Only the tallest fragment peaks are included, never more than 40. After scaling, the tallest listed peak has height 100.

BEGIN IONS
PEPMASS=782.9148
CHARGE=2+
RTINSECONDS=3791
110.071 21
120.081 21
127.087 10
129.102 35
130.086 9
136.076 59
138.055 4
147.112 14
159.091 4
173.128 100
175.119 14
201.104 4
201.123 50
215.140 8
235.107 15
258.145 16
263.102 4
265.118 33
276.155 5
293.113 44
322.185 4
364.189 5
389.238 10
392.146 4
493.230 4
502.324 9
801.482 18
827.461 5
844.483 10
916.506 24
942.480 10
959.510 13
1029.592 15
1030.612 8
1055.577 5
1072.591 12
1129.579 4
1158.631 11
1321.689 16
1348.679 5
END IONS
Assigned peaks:
y1 147.11
y2 276.16
y3 389.24
y4 502.32
y7 844.48
y8 959.51
y9 1072.59
b2 201.12
b3 364.19
b4 493.23
y1-H2O 129.10
y1-NH3 130.09
y2-H2O 258.15
y7-NH3 827.46
y8-NH3 942.48
y9-NH3 1055.58
a2 173.13
int(YE-CO) 265.12
int(YE) 293.11
immonium Y 136.08
Proposed sequence: TVYELDGNK[+43.0058]LLEK (85%)
Elemental formula: C69H113N17O24 | Error: +0.4 ppm | Intensity explained: 68% | Bonds covered: 9 of 12 | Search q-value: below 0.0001 | Precursor neutral mass: 1563.815 Da | Order taken from the database: T1-V2, G7-K9

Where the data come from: The sample was prepared from Dreissena polymorpha. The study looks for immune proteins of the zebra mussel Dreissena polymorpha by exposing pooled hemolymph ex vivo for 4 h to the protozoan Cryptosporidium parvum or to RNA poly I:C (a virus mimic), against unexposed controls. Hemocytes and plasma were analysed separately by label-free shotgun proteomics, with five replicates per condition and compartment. Protein digestion was performed with trypsin. Mass spectrometer: Q Exactive HF.